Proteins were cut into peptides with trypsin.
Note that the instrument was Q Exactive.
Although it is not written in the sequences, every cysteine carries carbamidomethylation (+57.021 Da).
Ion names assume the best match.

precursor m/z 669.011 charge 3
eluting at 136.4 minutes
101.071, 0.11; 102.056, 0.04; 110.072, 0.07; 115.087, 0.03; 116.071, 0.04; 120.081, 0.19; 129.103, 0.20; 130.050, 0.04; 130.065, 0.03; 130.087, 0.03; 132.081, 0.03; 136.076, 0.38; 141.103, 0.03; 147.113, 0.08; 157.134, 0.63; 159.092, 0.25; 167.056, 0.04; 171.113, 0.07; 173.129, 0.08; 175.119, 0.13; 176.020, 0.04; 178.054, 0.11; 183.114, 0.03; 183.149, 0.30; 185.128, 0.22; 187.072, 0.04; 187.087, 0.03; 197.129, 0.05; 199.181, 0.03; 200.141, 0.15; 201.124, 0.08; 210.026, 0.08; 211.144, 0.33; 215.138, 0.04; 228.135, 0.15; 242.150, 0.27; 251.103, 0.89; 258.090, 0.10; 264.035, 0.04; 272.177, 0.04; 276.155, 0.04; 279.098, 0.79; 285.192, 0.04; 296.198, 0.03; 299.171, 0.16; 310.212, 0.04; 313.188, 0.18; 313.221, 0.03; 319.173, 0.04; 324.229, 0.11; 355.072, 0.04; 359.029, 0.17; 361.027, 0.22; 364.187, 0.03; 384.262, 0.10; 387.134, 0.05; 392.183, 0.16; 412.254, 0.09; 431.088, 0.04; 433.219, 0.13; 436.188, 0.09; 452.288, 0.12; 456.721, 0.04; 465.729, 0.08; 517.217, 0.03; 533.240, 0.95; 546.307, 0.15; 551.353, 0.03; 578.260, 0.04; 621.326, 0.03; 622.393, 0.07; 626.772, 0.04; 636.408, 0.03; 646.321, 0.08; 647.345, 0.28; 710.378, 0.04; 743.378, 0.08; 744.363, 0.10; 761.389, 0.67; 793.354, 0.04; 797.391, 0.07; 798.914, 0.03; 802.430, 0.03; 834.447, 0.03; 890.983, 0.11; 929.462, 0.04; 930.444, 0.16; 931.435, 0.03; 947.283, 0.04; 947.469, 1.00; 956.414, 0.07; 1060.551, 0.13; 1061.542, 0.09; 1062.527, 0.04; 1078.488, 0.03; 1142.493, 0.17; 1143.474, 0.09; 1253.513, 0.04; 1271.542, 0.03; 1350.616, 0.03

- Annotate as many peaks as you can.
  147.113 (y1 +K), 276.155 (y2 +E), 436.188 (y3 +C), 533.240 (y4 +P), 646.321 (y5 +I), 793.354 (y6 +M[Oxidation]), 956.414 (y7 +Y), 1142.493 (y9 +GE), 797.391 (y13^2+), 185.128 (b2 +AI), 242.150 (b3 +G), 313.188 (b4 +A), 412.254 (b5 +V), 622.393 (b7 +PL), 129.103 (y1-18), 130.087 (y1-17), 1078.488 (y9-64), 1253.513 (y10-17), 626.772 (y10-18^2+), 157.134 (a2), 285.192 (a4), 384.262 (a5), 228.135 (internal GAV), 299.171 (internal IQG), 310.212 (internal VPL), 324.229 (internal PLI), 387.134 (internal PCE), 452.288 (internal PLIQ), 101.071 (immonium Q), 102.056 (immonium E), 136.076 (immonium Y)

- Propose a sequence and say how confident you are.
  {"AIGAVPLIQGEYM[Oxidation]IPCEK": 0.99}

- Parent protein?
  Cathepsin D (CTSD, P07339, Homo sapiens), residues 314 to 331 (other genes whose proteins hold it: 2).